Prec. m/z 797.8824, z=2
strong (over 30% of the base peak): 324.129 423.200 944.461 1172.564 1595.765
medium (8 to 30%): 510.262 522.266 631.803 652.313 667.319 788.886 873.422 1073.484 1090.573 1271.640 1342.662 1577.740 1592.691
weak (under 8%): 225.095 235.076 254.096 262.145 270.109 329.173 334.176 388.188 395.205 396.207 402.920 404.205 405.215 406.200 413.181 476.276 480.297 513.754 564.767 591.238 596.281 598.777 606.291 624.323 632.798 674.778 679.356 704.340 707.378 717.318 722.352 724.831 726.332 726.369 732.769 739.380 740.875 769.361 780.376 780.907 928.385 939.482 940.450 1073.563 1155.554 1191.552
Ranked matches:
  DHAVVEAFNAHAADK (prob. 99%)
Modifications: none | Chemical formula: C69H103N21O23 | Mass error: -2.1 ppm | Share of listed intensity explained: 40% | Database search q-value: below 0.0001 | Protein match: S-adenosylmethionine-dependent methyltransferase (CCNA_00065, A0A0H3C5V4) | Location: 45-59 | Organism: Caulobacter vibrioides | Precursor neutral mass: 1593.750 Da | Order taken from the database: D1-H2, F8-H11
Labelled peaks: 873.422: y8; 944.461: y9; 1172.564: y11; 1271.640: y12; 1342.662: y13; 324.129: b3; 423.200: b4; 522.266: b5; 722.352: b7; 1191.552: b11; 596.281: b11^2+; 631.803: b12^2+; 667.319: b13^2+; 724.831: b14^2+; 1155.554: y11-NH3; 704.340: b7-H2O; 225.095: a2; 395.205: a4; 788.886: p-H2O^2+

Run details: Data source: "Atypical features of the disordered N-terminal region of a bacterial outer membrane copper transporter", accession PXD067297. This sample is of Caulobacter vibrioides NA1000 origin. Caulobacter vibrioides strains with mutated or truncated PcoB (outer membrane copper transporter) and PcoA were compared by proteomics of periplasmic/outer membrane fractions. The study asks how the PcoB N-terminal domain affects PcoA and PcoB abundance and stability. The sample: strain: NA1000; medium: PYE. Protein digestion was performed with trypsin. The instrument was timsTOF Pro.